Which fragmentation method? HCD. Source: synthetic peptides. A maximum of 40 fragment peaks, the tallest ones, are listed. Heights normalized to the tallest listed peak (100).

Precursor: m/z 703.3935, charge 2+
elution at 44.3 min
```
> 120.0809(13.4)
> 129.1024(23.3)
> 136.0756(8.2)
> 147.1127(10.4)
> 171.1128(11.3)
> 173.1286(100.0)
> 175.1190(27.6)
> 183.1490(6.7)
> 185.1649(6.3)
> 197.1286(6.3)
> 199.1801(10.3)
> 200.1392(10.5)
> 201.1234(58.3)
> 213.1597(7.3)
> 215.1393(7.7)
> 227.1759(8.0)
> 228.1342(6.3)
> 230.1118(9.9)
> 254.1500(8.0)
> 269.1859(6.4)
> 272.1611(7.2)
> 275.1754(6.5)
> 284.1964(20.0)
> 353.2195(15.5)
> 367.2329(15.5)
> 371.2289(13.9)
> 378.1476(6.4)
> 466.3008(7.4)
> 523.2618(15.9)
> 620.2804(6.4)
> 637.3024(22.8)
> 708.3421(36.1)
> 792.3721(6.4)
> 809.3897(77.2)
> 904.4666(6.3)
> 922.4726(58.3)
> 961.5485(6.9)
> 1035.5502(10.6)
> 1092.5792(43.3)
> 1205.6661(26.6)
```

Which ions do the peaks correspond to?
- y(1) +R, 175.12
- y(4) +GQY, 523.26
- y(5) +N, 637.30
- y(6) +A, 708.34
- y(7) +T, 809.39
- y(8) +L, 922.47
- y(9) +L, 1035.55
- y(10) +G, 1092.58
- y(11) +L, 1205.67
- b(2) +TV, 201.12
- b(4) +LG, 371.23
- y(5)-17, 620.28
- y(8)-18, 904.47
- b(4)-18, 353.22
- b(5)-18, 466.30
- a(2), 173.13
- int(LG), 171.11
- int(VL-28), 185.16
- int(LT-18), 197.13
- int(LL-28), 199.18
- int(VL), 213.16
- int(LT), 215.14
- int(LL), 227.18
- int(LGL), 284.20
- imm Y, 136.08

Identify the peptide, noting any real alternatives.
TVLGLLTANGQYR, very strong, 99%